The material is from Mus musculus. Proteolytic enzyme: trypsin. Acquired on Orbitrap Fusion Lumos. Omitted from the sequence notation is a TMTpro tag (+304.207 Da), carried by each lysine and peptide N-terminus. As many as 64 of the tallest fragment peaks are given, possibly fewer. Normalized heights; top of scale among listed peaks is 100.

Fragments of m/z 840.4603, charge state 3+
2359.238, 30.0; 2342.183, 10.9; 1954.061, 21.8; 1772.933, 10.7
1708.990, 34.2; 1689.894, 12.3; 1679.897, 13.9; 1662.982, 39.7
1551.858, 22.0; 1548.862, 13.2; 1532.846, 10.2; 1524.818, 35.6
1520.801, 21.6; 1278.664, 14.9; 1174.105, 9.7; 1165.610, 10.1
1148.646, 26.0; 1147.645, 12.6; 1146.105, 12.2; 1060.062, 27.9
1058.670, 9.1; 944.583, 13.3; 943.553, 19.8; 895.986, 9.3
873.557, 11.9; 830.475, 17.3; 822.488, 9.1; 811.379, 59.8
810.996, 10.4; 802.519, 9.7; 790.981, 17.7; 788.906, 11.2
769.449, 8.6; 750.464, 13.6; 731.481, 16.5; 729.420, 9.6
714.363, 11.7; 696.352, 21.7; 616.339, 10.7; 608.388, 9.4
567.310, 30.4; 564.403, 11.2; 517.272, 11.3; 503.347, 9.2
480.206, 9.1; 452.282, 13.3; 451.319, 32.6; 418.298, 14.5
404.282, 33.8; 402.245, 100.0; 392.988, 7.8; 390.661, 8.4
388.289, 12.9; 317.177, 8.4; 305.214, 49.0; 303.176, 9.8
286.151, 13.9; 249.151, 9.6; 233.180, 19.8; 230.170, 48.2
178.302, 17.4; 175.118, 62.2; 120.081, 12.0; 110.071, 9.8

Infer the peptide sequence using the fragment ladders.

The 3+ precursor ion, m/z 840.4603, has neutral mass 2518.359 Da.

From the C-terminus, the y series, with water plus one proton (19.018) as its origin:
y1 175.118: +156.100 = R
y2 303.176: +128.058 = Q
y3 402.245: +99.069 = V
y4 517.272: +115.027 = D
y5 616.339: +99.067 = V
y6 729.420: +113.081 = L/I
y7 830.475: +101.055 = T
y8 943.553: +113.078 = L/I
y10 1147.645: +204.092 = possibly F + G (order not shown)
y12 1708.990: +561.345 = possibly E + K(+304.21) (order not shown)
Gap from the last y ion to MH+: 810.38 = an open gap

The b series goes from the N-terminus, and its starting value is a proton (1.007):
b1 452.282: +451.275 = F with the terminal +304.21
b2 567.310: +115.028 = D
b3 696.352: +129.042 = E
b4 811.379: +115.027 = D
b(n) 1689.894: +878.515 = an open gap

Together the steps give FDED[gap 561.345][gap 204.092]LTLVDVQR, with each open stretch written as its mass. Any L could be I.

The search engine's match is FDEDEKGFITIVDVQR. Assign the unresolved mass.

561.345: EK[TMTpro], 561.345 by calculation
204.092: GF, 204.090 by calculation
Calculated mass 2518.356 Da; observed 2518.359 Da.

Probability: 99%
Fragment assignments: 120.081 [imm. F], 175.118 [y1], 286.151 [y2-NH3], 303.176 [y2], 305.214 [intact tag], 402.245 [y3], 452.282 [b1], 517.272 [y4], 567.310 [b2], 616.339 [y5], 696.352 [b3], 729.420 [y6], 788.906 [b8 2+], 811.379 [b4], 830.475 [y7], 943.553 [y8], 1147.645 [y10], 1689.894 [b9], 1708.990 [y12], 1772.933 [b10-H2O]